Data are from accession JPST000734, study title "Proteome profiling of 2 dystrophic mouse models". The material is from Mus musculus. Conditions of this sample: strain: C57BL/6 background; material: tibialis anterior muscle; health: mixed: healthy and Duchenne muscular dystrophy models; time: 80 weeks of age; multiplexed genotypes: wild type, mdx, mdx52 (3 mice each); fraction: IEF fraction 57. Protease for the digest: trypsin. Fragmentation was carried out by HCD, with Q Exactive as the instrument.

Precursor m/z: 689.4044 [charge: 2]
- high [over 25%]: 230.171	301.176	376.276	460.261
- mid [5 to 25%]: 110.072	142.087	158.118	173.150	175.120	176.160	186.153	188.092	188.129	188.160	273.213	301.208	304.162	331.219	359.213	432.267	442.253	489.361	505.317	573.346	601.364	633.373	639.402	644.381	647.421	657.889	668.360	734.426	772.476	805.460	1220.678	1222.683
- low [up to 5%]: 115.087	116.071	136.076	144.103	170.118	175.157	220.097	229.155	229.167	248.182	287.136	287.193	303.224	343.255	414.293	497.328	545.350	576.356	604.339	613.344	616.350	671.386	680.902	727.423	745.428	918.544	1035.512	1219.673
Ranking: {"[TMT6plex]-TELATQEK[TMT6plex]": "99%"}
Mods: a TMT 6/10/11-plex tag on the N-terminus and a TMT 6/10/11-plex tag on K8
Theoretical neutral mass: 1376.7917 Da
Share of listed intensity explained: 50%
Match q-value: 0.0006
From protein: Plectin (Plec, Q9QXS1)
Protein's organism: Mus musculus
Neutral mass: 1376.794 Da
Order not shown by the fragments: none
Ion assignments:
* 230.171 = whole tag
* 303.224 = a1
* 331.219 = b1
* 376.276 = y1
* 432.267 = a2
* 442.253 = b2-H2O
* 460.261 = b2
* 505.317 = y2
* 545.350 = a3
* 573.346 = b3
* 616.350 = y3-NH3
* 633.373 = y3
* 644.381 = b4
* 727.423 = b5-H2O
* 734.426 = y4
* 745.428 = b5
* 805.460 = y5
* 918.544 = y6